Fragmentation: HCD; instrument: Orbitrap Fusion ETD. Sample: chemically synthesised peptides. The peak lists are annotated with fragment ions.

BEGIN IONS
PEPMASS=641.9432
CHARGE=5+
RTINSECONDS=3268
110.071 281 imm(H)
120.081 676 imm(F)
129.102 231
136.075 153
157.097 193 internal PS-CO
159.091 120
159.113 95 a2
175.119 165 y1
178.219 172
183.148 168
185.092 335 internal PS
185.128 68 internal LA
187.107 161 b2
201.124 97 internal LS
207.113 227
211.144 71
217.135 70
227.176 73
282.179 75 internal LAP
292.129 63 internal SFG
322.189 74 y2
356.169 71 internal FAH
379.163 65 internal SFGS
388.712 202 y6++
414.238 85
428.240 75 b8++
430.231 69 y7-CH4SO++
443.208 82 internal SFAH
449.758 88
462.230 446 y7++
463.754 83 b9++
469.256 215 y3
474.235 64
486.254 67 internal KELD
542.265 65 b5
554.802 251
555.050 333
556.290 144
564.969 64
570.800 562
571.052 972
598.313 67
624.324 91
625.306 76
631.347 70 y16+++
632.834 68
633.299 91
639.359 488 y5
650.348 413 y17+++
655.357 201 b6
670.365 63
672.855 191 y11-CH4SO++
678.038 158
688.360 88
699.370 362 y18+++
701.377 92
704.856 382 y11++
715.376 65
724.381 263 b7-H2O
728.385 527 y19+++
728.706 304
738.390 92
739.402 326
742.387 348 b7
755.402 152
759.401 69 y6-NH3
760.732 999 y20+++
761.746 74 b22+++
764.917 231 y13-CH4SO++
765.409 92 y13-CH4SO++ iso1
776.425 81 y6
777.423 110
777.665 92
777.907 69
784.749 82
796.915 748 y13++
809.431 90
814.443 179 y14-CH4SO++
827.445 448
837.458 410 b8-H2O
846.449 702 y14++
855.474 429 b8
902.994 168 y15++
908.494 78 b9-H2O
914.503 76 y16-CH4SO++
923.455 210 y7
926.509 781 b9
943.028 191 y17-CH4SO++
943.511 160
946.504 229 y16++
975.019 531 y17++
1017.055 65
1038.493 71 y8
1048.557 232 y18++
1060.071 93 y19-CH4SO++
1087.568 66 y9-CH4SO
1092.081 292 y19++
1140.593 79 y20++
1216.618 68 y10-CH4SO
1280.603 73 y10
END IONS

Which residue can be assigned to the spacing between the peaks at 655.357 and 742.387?
The spacing comes out at 87.030. That corresponds to serine (S), residue mass 87.032.

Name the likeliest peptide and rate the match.
VSFAHLSLAPSFGSLVALKELDM[Oxidation]HGIFFR, very strong, 99%

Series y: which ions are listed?
y1, y2, y3, y5, y6, y7, y8, y10, y11, y13, y14, y15, y16, y17, y18, y19 and y20.

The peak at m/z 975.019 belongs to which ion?
m/z 975.019 represents y17++, namely the last 17 residues (GSLVALKELDMHGIFFR), charge 2+.

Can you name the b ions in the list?
b2, b5, b6, b7, b8, b9 and b22.